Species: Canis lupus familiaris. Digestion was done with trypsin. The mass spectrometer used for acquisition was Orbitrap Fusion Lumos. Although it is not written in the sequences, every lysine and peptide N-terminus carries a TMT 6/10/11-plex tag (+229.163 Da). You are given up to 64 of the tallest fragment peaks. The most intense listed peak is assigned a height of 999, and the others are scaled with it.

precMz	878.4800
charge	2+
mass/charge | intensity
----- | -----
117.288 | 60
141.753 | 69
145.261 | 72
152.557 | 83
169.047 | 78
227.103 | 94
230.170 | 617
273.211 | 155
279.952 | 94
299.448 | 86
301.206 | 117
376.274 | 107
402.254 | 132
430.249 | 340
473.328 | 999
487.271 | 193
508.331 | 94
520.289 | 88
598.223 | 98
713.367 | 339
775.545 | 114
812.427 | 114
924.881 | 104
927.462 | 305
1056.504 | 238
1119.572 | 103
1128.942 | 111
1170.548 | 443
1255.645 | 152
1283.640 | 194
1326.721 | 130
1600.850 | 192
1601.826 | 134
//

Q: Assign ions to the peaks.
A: 227.103 is internal-PE | 230.170 is intact tag | 273.211 is a1 | 301.206 is b1 | 376.274 is y1 | 402.254 is a2 | 430.249 is b2 | 473.328 is y2 | 487.271 is b3 | 713.367 is b5 | 812.427 is b6 | 927.462 is b7 | 1056.504 is b8 | 1170.548 is b9 | 1283.640 is b10 | 1326.721 is y10

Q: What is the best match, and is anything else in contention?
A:
  AEGPEVDENLPK [secure, 99%]

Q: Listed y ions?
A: y1, y2 and y10.

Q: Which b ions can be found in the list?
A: b1, b2, b3, b5, b6, b7, b8, b9 and b10.